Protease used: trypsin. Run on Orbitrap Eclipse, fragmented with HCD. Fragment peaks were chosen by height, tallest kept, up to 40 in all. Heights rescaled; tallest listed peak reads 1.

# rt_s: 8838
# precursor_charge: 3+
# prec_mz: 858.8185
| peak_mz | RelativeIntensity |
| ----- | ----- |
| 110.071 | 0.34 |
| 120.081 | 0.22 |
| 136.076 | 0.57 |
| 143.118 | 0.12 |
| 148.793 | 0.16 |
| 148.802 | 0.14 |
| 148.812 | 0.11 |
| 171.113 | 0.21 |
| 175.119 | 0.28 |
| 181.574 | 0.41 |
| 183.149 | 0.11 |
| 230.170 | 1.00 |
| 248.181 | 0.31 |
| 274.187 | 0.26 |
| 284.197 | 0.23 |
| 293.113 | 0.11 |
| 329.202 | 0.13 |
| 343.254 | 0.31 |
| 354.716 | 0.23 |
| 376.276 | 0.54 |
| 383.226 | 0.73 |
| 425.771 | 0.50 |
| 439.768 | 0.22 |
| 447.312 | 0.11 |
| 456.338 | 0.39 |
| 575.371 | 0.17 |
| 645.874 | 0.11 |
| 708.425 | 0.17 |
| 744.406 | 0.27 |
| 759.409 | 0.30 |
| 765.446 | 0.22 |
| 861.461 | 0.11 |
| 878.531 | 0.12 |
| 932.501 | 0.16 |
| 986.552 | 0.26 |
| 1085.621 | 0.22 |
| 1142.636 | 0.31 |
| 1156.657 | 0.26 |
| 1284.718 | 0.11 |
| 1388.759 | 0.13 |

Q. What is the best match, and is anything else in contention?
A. [TMT6plex]-LIHDGILGNQQAVELLVEEVR 99%

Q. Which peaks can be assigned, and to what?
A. y1 = 175.119; y2 = 274.187; y8 = 986.552; y9 = 1085.621; y10 = 1156.657; y11 = 1284.718; b1 = 343.254; b2 = 456.338; b4 = 708.425; b4++ = 354.716; b5 = 765.446; b5++ = 383.226; b6 = 878.531; b6++ = 439.768; b10++ = 645.874; internal GI-CO = 143.118; internal GI = 171.113; internal GIL = 284.197; immonium H = 110.071; whole tag = 230.170

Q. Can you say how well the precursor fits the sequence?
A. From the calculated m/z, 858.8199, an error of -1.7 ppm follows.

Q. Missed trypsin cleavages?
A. Missed cleavages: none.

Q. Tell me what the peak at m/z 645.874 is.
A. m/z 645.874 corresponds to b10++, i.e. the first 10 residues (LIHDGILGNQ), charge 2+.

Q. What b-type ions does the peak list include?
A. b1, b2, b4, b5, b6 and b10.